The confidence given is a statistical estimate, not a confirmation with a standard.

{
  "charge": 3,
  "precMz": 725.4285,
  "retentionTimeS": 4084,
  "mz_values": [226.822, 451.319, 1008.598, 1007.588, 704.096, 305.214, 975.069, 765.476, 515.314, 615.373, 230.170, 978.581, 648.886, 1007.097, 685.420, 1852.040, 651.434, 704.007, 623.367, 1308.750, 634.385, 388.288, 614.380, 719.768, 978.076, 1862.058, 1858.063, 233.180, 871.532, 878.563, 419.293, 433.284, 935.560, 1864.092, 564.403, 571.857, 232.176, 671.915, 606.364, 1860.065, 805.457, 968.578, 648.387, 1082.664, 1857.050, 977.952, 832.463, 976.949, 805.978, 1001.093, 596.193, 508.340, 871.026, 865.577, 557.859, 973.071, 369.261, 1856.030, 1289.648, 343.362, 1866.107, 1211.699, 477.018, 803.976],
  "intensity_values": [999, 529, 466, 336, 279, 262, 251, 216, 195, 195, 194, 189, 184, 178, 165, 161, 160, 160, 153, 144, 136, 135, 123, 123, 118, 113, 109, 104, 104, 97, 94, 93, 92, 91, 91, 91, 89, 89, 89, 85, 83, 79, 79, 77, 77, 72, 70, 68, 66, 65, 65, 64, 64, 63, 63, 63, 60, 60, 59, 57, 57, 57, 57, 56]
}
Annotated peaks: 451.319: y1 | 614.380: y2 | 685.420: y3 | 832.463: y4 | 369.261: b1^2+ | 515.314: b3^2+ | 571.857: b4^2+ | 615.373: b5^2+ | 671.915: b6^2+ | 968.578: y6-CH4SO | 606.364: b5-H2O^2+ | 704.096: prec-CH4SO^3+ | 305.214: whole tag
Peptide call: [TMTpro]-K[TMTpro]YEISLM[Oxidation]AYK[TMTpro]
Certainty: firm, 99%
Chemical formula: C82[13C]21H167N15[15N]6O26S
Precursor error: -0.1 ppm
Backbone bonds with an ion: 8 of 9
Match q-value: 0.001
Source protein: Probable O-linked GlcNAc transferase (Bd3840, Q6MGT2)
Taxon: Bdellovibrio bacteriovorus

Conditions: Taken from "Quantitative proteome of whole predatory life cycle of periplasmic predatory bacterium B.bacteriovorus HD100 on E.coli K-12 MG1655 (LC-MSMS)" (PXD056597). The sample was sourced from Bdellovibrio bacteriovorus HD100. Recorded for this sample: strain: HD100 and K-12 MG1655; material: cell pellet; genotype: wild type; medium: Ca/HEPES buffer. Proteins were cut into peptides with trypsin. Tandem mass spectra were obtained on Orbitrap Fusion Lumos.